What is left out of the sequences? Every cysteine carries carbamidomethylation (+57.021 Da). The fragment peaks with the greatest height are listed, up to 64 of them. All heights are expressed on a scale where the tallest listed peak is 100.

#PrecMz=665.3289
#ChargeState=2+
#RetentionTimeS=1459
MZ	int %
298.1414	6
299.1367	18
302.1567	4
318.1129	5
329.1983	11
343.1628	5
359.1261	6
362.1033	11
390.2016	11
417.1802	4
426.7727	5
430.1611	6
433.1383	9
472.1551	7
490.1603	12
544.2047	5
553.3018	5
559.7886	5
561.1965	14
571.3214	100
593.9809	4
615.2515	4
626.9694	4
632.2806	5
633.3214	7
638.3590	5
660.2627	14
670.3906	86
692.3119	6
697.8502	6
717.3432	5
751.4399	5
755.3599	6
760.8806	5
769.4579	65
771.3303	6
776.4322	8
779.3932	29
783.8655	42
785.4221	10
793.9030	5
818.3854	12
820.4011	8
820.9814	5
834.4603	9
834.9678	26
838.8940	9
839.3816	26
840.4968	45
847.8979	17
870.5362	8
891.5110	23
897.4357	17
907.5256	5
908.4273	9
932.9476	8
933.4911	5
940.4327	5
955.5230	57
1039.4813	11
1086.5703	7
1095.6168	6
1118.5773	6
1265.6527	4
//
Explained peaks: 571.3214 y5, 670.3906 y6 +V, 769.4579 y7 +V, 840.4968 y8 +A, 955.5230 y9 +D, 1086.5703 y10 +M, 490.1603 b5, 561.1965 b6 +A, 660.2627 b7 +V, 472.1551 b5-H2O, 318.1129 int(ADM), 362.1033 int(DMD), 417.1802 int(MDAV), 433.1383 int(ADMD)
Putative peptide: GADMDAVVPAIDR
Estimated confidence: 99%
Calculated mass: 1328.6395 Da; Precursor mass error: +2.9 ppm; Share of listed intensity explained: 48%; Backbone bonds with an ion: 6 of 12; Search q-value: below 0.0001; From protein: Phenylalanine--tRNA ligase beta subunit (pheT, Q1D6D9); Location: 376-388; Taxon: Myxococcus xanthus; Observed mass: 1328.643 Da; Residues whose order the peaks leave open: G1-D3, P9-R13

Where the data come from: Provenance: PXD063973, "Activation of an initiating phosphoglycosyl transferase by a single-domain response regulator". Sample organism: Myxococcus xanthus DK 1622. Sample conditions: strain: DK1622 background; material: cells. Proteins were cut into peptides with trypsin. The spectra come from Orbitrap Exploris 480, and fragmentation was by HCD.